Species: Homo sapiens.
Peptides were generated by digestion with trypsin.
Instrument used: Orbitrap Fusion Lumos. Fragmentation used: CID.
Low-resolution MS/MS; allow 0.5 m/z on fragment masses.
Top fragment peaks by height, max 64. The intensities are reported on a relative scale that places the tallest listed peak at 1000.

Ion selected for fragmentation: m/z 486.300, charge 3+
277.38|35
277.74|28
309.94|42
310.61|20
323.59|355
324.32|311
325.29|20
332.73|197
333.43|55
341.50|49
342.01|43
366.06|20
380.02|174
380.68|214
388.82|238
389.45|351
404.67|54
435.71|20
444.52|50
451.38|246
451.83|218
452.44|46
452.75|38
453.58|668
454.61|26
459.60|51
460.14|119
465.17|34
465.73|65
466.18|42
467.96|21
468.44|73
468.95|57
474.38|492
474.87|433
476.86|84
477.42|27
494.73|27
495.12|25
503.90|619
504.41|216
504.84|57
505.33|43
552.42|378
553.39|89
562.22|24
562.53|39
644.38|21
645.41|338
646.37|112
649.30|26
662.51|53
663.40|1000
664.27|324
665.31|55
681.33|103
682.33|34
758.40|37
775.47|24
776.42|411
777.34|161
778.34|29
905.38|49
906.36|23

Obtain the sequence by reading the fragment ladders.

Precursor (3+) at m/z 486.300: neutral mass 1455.878 Da.

Reading from the C-terminal end, the y series starts at water plus a proton (19.018):
y1 451.38: +432.36 = K(+304.21)
y2 552.42: +101.04 = T
y3 681.33: +128.91 = E
Intact peptide (MH+) less the final y ion: 775.56 = residues not identified by this step

b ions in order from the N-terminus, measured from a proton (1.007):
b? 562.22: +561.21 = a mass that would fit A + W, or C(+57.02) + P, or E + Q, or R + T, after taking off the terminal +304.21
b? 663.40: +101.18 = T
b? 776.42: +113.02 = L/I
b? 905.38: +128.96 = E
Remaining mass between the last b ion and MH+ - H2O: 533.49 = a mass that would fit K(+304.21) + T

Partial sequence: [561.21]TLETK(tmtpro). Any L could be I.

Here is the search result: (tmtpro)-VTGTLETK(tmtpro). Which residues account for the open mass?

(tmtpro)-VTG weighs 561.345, for the gap of 561.21.
Its calculated mass is 1455.879 Da, and the precursor gives 1455.878.

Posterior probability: 99%
Ion assignments: {"b5-H2O^2": 380.02, "b5^2 or y4-H2O^2": 388.82, "y1": 451.38, "b6^2": 453.58, "y6^2": 476.86, "b7^2": 503.90, "y2": 552.42, "y2+i": 553.39, "b3": 562.22, "b4": 663.40, "b4+i": 664.27, "y3": 681.33, "y3+i": 682.33, "b5": 776.42, "b5+i": 777.34, "b6": 905.38, "b6+i": 906.36}